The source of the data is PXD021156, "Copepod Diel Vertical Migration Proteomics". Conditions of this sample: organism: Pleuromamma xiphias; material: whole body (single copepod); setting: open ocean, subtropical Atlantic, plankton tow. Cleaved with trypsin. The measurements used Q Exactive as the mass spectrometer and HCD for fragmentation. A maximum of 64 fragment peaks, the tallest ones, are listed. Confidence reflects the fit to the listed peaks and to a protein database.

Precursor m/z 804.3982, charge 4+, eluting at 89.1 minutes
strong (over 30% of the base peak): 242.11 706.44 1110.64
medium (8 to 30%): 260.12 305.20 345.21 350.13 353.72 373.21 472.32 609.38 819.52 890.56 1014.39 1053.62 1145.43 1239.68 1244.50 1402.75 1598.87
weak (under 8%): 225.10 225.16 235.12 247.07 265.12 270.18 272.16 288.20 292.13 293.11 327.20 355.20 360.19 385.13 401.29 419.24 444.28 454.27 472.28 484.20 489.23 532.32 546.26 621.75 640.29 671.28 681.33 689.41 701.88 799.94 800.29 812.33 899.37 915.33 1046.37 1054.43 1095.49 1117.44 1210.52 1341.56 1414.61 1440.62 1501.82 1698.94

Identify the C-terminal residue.
The residue is arginine (R).

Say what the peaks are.
y2 +LR at 288.20, y3 +I at 401.29, y4 +A at 472.32, y5 +H at 609.38, y5²⁺ at 305.20, y6 +P at 706.44, y6²⁺ at 353.72, y7 +L at 819.52, y8 +A at 890.56, y9 +Y at 1053.62, y10 +G at 1110.64, y11 +E at 1239.68, y12 +Y at 1402.75, y12²⁺ at 701.88, y13 +V at 1501.82, y14 +P at 1598.87, y14²⁺ at 799.94, b3 +TTG at 260.12, b4 +L at 373.21, b5 +V at 472.28, y6-NH3 at 689.41, b3-H2O at 242.11, b4-H2O at 355.20, b5-H2O at 454.27, a4 at 345.21, a5 at 444.28, int SH at 225.10, int PH at 235.12, int YE-CO at 265.12, int GLV at 270.18, int TGL at 272.16, int GYA at 292.13, int YE at 293.11, int YEG at 350.13, int PVY at 360.19, int ALPH at 419.24, int PVYE at 489.23, int PHAIL at 532.32, int PVYEG at 546.26

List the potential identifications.
TTGLVC[Carbamidomethyl]DSGDGVSHMVPVYEGYALPHAILR
Assignment confidence: 99%
Other possibilities: nothing close